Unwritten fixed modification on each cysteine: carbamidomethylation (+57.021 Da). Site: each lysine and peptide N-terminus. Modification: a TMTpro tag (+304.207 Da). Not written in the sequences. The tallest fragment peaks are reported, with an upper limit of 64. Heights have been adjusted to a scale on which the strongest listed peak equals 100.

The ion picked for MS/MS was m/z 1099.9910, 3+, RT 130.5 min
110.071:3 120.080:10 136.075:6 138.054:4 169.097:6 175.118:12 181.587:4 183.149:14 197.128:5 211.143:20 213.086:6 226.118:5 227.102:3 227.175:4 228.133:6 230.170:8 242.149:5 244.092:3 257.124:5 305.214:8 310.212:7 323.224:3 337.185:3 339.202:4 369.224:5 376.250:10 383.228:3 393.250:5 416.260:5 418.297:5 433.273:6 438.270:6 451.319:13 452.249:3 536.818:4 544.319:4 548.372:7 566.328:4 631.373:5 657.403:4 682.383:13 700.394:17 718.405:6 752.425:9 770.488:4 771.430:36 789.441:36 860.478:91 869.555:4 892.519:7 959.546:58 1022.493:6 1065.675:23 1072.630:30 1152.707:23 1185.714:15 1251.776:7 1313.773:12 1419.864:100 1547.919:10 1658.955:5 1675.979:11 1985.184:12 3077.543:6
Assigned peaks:
| m/z | ion |
|---|---|
| 175.12 | y1 +R |
| 416.26 | y4 +GAI |
| 544.32 | y5 +Q |
| 657.40 | y6 +I |
| 770.49 | y7 +L |
| 869.56 | y8 +V |
| 1065.68 | y10 +PV |
| 1152.71 | y11 +S |
| 1251.78 | y12 +V |
| 1419.86 | y14 +PA |
| 1547.92 | y15 +Q |
| 1675.98 | y16 +Q |
| 1985.18 | y19 +PLV |
| 376.25 | b1 +A |
| 433.27 | b2 +G |
| 631.37 | b4 +PT |
| 718.41 | b5 +S |
| 789.44 | b6 +A |
| 860.48 | b7 +A |
| 959.55 | b8 +V |
| 1072.63 | b9 +L |
| 1185.71 | b10 +L |
| 1313.77 | b11 +Q |
| 1658.96 | y16-NH3 |
| 700.39 | b5-H2O |
| 771.43 | b6-H2O |
| 169.10 | internal PA |
| 183.15 | internal PL-CO |
| 197.13 | internal PV |
| 211.14 | internal PL |
| 226.12 | internal QP |
| 227.18 | internal LL |
| 228.13 | internal VQ |
| 242.15 | internal LQ |
| 257.12 | internal QQ |
| 310.21 | internal PLV |
| 339.20 | internal LQP |
| 383.23 | internal VSPV |
| 438.27 | internal QPLV |
| 452.25 | internal PAVSP |
| 566.33 | internal PLVQQ |
| 305.21 | tag ion |
Peptide: AGPTSAAVLLQPLVQQPAVSPVVLIQGAIR (99%)
Formula: C144[13C]7H258N38[15N]2O41
Theoretical neutral mass: 3296.9509 Da
Precursor mass error: +0.1 ppm
Backbone bonds with an ion: 22 of 29
Protein match: Cyclic AMP-dependent transcription factor ATF-6 beta (Atf6b, O35451)
Organism: Mus musculus
Measured neutral mass: 3296.951 Da

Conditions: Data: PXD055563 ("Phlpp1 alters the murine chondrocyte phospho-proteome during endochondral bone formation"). The sample was prepared from Mus musculus. Sample details: material: chondrocytes; extract: total protein (unenriched); fraction: 11. Proteins were digested with trypsin. Data were collected on Orbitrap Fusion Lumos.